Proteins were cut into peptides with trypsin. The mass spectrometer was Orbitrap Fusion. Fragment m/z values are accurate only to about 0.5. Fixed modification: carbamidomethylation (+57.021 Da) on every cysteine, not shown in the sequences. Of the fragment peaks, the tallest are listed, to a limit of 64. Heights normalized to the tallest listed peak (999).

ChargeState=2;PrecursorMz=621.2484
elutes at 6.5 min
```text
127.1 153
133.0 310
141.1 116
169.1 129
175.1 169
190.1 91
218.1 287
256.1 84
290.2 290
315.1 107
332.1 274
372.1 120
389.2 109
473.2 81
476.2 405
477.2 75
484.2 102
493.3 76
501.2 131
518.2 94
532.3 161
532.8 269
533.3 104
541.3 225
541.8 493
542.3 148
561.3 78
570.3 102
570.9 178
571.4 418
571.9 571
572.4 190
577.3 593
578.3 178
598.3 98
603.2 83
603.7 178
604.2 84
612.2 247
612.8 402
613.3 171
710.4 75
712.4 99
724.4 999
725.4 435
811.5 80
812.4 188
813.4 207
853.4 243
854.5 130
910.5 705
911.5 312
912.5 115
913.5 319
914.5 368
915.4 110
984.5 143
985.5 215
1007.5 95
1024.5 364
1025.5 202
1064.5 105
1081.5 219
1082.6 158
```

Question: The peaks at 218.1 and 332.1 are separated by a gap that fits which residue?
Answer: They sit 114.0 apart, and that matches asparagine (N) (residue mass 114.0).

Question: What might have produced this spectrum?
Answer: CGNGEFTGEDR
Probability: 99%
Competing matches: nothing close

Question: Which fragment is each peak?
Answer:
133.0	a1
175.1	y1
190.1	a2
218.1	b2
290.2	y2
315.1	b3-NH3
332.1	b3
372.1	b4-NH3
389.2	b4
476.2	y4
477.2	y4 M+1
501.2	b5-NH3
518.2	b5
541.3	y10++
577.3	y5
578.3	y5 M+1
612.2	p-H2O++
724.4	y6
725.4	y6 M+1
853.4	y7
854.5	y7 M+1
910.5	y8
911.5	y8 M+1
1007.5	y9-NH3
1024.5	y9
1025.5	y9 M+1
1064.5	y10-NH3
1081.5	y10
1082.6	y10 M+1

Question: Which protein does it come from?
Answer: Valine--tRNA ligase (Nmar_1477, A9A4R9), residues 444 to 454.